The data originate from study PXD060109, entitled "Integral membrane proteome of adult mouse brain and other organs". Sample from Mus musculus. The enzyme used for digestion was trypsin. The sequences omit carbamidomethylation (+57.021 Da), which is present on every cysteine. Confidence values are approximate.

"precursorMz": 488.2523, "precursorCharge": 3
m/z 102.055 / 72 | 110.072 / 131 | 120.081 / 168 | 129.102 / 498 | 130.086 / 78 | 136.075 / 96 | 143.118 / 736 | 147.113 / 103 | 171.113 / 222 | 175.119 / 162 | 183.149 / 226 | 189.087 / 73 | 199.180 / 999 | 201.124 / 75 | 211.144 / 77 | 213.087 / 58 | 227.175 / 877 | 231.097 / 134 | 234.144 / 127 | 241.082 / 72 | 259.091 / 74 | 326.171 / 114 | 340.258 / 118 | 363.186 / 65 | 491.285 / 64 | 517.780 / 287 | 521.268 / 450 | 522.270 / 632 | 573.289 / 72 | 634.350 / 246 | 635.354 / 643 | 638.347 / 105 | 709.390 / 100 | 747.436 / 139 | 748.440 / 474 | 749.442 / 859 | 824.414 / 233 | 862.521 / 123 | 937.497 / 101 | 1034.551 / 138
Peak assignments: y1 +K at 147.113, y2 +S at 234.144, y3 +E at 363.186, y4 +K at 491.285, y5 +F at 638.347, y6 +A at 709.390, y7 +N[+0.9840] at 824.414, y8 +L at 937.497, y9 +P at 1034.551, y9^2+ at 517.780, b2 +AV at 171.113, y1-H2O at 129.102, y1-NH3 at 130.086, y10-H2O^2+ at 573.289, a2 at 143.118, internal PLN[+0.9840] at 326.171, immonium E at 102.055, immonium F at 120.081
Best match: AVEEPLN[+0.9840]AFKESK (confidence 99%)
Monoisotopic mass: 1461.7351 Da
Matched intensity: 33%
Bonds covered: 10 of 12
Source protein: Leukocyte surface antigen CD47 (Cd47, A0A2R8W6P0)
Observed mass: 1461.735 Da